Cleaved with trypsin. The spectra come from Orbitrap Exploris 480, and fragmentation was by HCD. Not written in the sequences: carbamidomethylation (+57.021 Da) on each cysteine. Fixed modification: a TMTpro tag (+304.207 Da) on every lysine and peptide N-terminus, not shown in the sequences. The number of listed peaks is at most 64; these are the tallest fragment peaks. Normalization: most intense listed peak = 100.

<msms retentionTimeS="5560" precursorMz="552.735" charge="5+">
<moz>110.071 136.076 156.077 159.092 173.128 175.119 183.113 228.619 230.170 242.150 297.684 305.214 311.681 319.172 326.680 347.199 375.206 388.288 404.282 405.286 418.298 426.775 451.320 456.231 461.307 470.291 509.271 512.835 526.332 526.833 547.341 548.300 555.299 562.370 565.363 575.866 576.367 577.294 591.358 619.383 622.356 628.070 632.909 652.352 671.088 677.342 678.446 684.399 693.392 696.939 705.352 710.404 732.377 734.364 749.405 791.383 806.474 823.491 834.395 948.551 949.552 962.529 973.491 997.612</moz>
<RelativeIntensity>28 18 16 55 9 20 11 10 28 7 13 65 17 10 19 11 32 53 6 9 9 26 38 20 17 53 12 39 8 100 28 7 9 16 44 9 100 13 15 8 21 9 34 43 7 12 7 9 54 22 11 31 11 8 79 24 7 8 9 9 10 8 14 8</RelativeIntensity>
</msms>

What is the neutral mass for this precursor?
Mass (neutral) 2758.639 Da, computed as (m/z − 1.00728) × 5.

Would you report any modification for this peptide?
The answer is no.

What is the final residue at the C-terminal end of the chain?
Arginine, symbol R.

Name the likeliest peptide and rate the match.
KDSLVLQWKPPVHSGR
Probability correct: 0.99

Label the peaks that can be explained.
{"526.833": "b4^2", "576.367": "b5^2", "749.405": "y7", "305.214": "whole tag", "159.092": "Imm-W", "470.291": "b3^2", "652.352": "y6", "632.909": "b6^2", "375.206": "y7^2", "110.071": "Imm-H", "426.775": "b2^2", "696.939": "b7^2", "175.119": "y1", "456.231": "y4", "326.680": "y6^2", "591.358": "y8^2", "732.377": "y7-NH3", "228.619": "y4^2", "319.172": "y3", "555.299": "y5", "684.399": "y9^2", "997.612": "b9-NH3^2", "671.088": "b9^3", "242.150": "int LQ"}
Looks chimeric with: M(+15.99)GLALSSLNK, charge 3, m/z 553.33; its peaks: y1 451.320, b2 509.271, y2 565.363, b3 622.356, y3 678.446, b4 693.392, b5 806.474